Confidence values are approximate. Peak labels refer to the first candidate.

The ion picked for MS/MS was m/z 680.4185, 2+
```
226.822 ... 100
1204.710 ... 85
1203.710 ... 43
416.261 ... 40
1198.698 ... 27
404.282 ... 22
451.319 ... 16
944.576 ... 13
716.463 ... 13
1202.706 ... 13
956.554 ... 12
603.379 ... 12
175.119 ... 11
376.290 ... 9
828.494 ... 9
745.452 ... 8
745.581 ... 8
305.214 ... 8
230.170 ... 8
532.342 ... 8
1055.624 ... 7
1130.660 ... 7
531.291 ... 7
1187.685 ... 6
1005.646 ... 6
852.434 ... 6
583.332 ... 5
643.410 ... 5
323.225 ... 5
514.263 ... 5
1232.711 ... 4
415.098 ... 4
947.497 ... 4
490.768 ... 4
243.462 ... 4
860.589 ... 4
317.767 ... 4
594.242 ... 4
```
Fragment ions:
y1 +R: 175.12
y3 +QL: 416.26
y4 +D: 531.29
y7 +ALL: 828.49
y8 +Q: 956.55
b1 +(+304.21)-V: 404.28
b2 +Q: 532.34
b3 +A: 603.38
b4 +L: 716.46
b6 +LD: 944.58
y4-NH3: 514.26
a1: 376.29
intact tag: 305.21
Top candidate: (+304.21)-VQALLDQLR - confident, 99%
PTMs: a TMTpro tag on the N-terminus
Chemical formula: C54[13C]7H107N15[15N]2O17
Precursor mass error: +1.3 ppm

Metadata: The digestion used trypsin. Instrument of acquisition: Orbitrap Fusion Lumos.